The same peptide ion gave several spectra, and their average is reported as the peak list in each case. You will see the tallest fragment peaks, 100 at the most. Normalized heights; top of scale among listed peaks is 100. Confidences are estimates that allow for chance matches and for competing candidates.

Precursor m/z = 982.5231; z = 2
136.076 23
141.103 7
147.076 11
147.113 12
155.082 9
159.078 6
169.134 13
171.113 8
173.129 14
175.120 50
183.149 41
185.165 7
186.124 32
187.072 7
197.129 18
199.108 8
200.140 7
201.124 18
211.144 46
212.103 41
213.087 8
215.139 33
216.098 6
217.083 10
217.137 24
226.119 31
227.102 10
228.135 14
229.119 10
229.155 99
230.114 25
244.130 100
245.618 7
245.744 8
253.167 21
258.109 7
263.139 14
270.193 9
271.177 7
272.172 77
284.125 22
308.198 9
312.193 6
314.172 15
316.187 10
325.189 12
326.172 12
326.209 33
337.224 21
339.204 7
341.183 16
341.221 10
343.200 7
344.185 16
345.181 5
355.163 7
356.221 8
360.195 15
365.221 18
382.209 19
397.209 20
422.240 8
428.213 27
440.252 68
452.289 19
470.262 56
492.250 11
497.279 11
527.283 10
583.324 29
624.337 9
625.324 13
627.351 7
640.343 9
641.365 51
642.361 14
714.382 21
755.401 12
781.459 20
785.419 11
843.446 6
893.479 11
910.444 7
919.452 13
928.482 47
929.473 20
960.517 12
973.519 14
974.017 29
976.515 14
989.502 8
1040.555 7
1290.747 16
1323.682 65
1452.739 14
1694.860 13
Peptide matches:
1. IREIEPWFNNTYILR (highly likely)
Modified residues: none; Backbone bonds with an ion: 6 of 14; Species: Escherichia coli
Peak labels: imm(Y) 136.076, y1 175.120, b2-NH3 253.167, b2 270.193, y2-NH3 271.177, b3-NH3 382.209, b8-H2O 2+ 527.283, b5-NH3 624.337, b5 641.365, b5 isotope 642.361, y7 893.479, p-H2O 2+ 973.519, p-NH3 2+ 974.017, y8 1040.555, y10 1323.682, y11 1452.739, y13 1694.860

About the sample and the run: Organism(s): Escherichia coli. Fragmented by HCD.